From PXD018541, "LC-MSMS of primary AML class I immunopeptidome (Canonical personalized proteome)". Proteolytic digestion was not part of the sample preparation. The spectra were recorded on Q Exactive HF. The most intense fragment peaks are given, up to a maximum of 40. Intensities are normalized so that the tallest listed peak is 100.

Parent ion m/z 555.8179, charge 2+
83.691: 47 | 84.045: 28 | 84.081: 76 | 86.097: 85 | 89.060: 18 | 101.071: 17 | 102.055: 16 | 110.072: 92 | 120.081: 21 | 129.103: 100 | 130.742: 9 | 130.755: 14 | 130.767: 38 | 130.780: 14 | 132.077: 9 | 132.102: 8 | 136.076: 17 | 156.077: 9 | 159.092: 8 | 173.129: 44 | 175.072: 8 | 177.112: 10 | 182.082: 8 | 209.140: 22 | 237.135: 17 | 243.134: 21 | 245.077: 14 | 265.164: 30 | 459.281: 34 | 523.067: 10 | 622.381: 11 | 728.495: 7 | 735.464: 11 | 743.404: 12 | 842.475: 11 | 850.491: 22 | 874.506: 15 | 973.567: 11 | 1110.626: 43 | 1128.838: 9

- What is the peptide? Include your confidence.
    HVRTKLDEL, 0.99

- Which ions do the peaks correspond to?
  132.102 (y(1)), 874.506 (y(7)), 973.567 (y(8)), 237.135 (b(2)), 622.381 (b(5)), 735.464 (b(6)), 850.491 (b(7)), 243.134 (y(2)-H2O), 209.140 (a(2)), 1110.626 (parent), 84.045 (Imm-E-H2O), 84.081 (Imm-K-NH3), 86.097 (Imm-L/I), 102.055 (Imm-E), 110.072 (Imm-H)